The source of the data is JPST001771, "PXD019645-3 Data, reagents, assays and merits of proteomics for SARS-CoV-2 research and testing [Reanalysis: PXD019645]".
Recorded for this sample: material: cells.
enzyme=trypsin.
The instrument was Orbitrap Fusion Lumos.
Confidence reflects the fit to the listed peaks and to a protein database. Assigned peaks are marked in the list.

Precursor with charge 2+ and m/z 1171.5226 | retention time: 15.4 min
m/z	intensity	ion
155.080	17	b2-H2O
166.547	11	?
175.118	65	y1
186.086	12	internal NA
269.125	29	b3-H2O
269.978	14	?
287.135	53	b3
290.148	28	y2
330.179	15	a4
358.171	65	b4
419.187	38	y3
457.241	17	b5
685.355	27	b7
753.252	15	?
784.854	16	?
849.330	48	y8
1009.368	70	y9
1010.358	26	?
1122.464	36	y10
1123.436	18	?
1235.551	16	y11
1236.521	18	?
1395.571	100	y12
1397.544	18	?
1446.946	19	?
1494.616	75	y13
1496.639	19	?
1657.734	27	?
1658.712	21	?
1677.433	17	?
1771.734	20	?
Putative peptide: ATNAVDLYVC(cam)LLC(cam)GSGNDEDR
ID confidence: secure, 99%
Modifications: carbamidomethylation on C10 and carbamidomethylation on C13
Chemical formula: C95H152N28O37S2
Calculated monoisotopic mass: 2341.0315 Da
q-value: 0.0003
Neutral mass: 2341.031 Da